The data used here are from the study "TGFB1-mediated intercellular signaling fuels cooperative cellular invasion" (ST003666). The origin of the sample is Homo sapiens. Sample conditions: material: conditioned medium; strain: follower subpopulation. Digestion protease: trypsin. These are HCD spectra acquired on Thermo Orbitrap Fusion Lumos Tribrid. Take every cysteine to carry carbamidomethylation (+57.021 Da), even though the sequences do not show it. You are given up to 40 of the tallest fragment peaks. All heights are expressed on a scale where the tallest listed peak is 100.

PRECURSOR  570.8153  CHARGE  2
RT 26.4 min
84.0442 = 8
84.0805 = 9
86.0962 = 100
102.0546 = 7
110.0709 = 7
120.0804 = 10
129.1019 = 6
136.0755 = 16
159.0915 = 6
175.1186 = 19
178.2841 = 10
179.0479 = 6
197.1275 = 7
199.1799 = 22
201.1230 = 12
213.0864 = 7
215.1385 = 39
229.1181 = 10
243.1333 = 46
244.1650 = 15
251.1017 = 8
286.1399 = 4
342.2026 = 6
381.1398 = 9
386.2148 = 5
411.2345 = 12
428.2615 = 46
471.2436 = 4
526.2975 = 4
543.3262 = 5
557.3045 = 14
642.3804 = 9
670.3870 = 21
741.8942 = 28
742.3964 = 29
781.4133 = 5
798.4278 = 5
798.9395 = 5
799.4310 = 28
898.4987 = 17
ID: LEVEIEPGVR
Confidence in the match: almost certain, 99%
PTMs: none; Calculated mass: 1139.6186 Da; Mass error: -2.3 ppm; Bonds covered: 6 of 9; Protein match: DnaJ homolog subfamily B member 11 (DNAJB11, Q9UBS4); Residues: 208-217; Measured neutral mass: 1139.616 Da; Peptide ends: one end was not made by the enzyme; Order taken from the database: L1-E2, P7-V9
Peak labels: [(84.0442, "Imm-E-H2O"), (86.0962, "Imm-L/I"), (102.0546, "Imm-E"), (175.1186, "y1"), (201.1230, "internal-EV-CO"), (215.1385, "a2"), (229.1181, "internal-EV"), (243.1333, "b2"), (342.2026, "b3"), (411.2345, "y4-NH3"), (428.2615, "y4"), (471.2436, "b4"), (557.3045, "y5"), (670.3870, "y6"), (781.4133, "y7-H2O"), (799.4310, "y7"), (898.4987, "y8")]